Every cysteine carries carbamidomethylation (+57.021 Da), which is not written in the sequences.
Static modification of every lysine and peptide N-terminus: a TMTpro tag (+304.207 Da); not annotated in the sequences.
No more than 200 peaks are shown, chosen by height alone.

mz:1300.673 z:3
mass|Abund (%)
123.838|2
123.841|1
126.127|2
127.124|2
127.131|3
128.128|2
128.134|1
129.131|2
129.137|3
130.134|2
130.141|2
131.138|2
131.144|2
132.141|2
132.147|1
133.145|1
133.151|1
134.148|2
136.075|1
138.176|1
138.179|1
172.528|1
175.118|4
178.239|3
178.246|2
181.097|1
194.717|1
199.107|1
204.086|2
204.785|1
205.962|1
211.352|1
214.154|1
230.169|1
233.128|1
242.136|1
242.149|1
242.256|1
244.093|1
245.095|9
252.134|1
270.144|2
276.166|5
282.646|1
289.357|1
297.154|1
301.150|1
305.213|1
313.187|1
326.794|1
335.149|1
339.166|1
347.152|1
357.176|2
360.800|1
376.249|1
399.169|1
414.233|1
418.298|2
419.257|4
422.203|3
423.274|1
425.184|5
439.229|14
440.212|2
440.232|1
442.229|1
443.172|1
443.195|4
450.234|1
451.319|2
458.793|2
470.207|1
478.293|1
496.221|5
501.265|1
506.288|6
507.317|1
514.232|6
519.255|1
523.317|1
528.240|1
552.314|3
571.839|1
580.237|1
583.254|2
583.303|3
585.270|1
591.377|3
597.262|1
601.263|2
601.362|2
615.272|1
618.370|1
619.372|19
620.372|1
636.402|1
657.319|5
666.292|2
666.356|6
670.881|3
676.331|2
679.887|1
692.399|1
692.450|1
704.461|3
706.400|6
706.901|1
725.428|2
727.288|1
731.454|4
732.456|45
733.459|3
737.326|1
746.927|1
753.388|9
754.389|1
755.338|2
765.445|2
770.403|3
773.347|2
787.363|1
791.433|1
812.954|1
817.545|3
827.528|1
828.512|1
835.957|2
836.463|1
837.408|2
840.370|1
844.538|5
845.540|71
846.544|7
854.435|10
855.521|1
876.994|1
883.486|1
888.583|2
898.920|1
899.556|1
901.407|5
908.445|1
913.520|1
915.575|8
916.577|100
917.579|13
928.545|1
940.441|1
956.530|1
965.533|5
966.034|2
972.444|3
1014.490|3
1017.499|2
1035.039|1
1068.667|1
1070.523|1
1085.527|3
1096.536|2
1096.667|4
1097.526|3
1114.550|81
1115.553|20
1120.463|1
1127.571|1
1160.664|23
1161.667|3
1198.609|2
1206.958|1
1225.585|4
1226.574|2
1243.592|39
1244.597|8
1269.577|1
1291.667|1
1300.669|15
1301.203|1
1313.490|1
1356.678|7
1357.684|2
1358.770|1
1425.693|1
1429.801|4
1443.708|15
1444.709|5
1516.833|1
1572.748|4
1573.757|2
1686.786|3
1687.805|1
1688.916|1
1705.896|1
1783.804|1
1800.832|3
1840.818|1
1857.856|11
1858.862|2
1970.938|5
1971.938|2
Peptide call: NSLLIAPM(+15.99)PTASTAQILGNNESIEPYTSNIYTR (almost certain)
Modifications: oxidation on M8
Elemental formula: C164[13C]7H276N42[15N]2O57S
Monoisotopic mass: 3898.9947 Da
Cleavages seen: 28 of 32
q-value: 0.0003
Taxon: Homo sapiens
Order taken from the database: P7-M8, P9-T10, T13-A14, Q15-I16
Annotated peaks:
* 126.127 = tag reporter
* 127.124 = tag reporter
* 127.131 = tag reporter
* 128.128 = tag reporter
* 128.134 = tag reporter
* 129.131 = tag reporter
* 129.137 = tag reporter
* 130.134 = tag reporter
* 130.141 = tag reporter
* 131.138 = tag reporter
* 131.144 = tag reporter
* 132.141 = tag reporter
* 132.147 = tag reporter
* 133.145 = tag reporter
* 133.151 = tag reporter
* 134.148 = tag reporter
* 136.075 = imm Y
* 175.118 = y1
* 181.097 = int. PT-H2O
* 199.107 = int. PT
* 214.154 = int. QI-CO
* 242.149 = int. QI
* 244.093 = int. NE
* 245.095 = int. PM(+15.99)
* 252.134 = int. PTA-H2O
* 270.144 = int. PTA
* 276.166 = y2
* 301.150 = int. TAQ
* 305.213 = intact tag
* 313.187 = int. AQI
* 357.176 = int. PTAS
* 414.233 = int. TAQI
* 419.257 = b1
* 422.203 = y3-NH3
* 439.229 = y3
* 440.232 = y3 iso1
* 443.195 = int. PM(+15.99)PT
* 478.293 = a2
* 506.288 = b2
* 514.232 = int. PM(+15.99)PTA
* 552.314 = y4
* 591.377 = a3
* 601.263 = int. PM(+15.99)PTAS
* 601.362 = b3-H2O
* 619.372 = b3
* 620.372 = b3 iso1
* 666.356 = y5
* 676.331 = int. PYTSNI
* 704.461 = a4
* 732.456 = b4
* 733.459 = b4 iso1
* 753.388 = y6
* 754.389 = y6 iso1
* 817.545 = a5
* 827.528 = b5-H2O
* 828.512 = b5-NH3
* 837.408 = y7-NH3
* 845.540 = b5
* 846.544 = b5 iso1
* 854.435 = y7
* 888.583 = a6
* 899.556 = b6-NH3
* 916.577 = b6
* 917.579 = b6 iso1
* 1017.499 = y8
* 1096.536 = y9-H2O
* 1096.667 = b8-CH4SO
* 1097.526 = y9-NH3
* 1114.550 = y9
* 1115.553 = y9 iso1
* 1160.664 = b8
* 1161.667 = b8 iso1
* 1225.585 = y10-H2O
* 1243.592 = y10
* 1244.597 = y10 iso1
* 1300.669 = p(3+)
* 1356.678 = y11
* 1357.684 = y11 iso1
* 1358.770 = b10
* 1425.693 = y12-H2O
* 1429.801 = b11
* 1443.708 = y12
* 1444.709 = y12 iso1
* 1516.833 = b12
* 1572.748 = y13
* 1573.757 = y13 iso1
* 1686.786 = y14
* 1688.916 = b14
* 1783.804 = y15-NH3
* 1800.832 = y15
* 1840.818 = y16-NH3
* 1857.856 = y16
* 1858.862 = y16 iso1
* 1970.938 = y17
* 1971.938 = y17 iso1

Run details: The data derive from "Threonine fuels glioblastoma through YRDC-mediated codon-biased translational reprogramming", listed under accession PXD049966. Taxonomy: Homo sapiens. Sample conditions: strain: GSC456; material: glioblastoma stem cells; health: glioblastoma; fraction: 04. Proteolysis: trypsin. The measurements used Orbitrap Fusion Lumos as the mass spectrometer and HCD for fragmentation.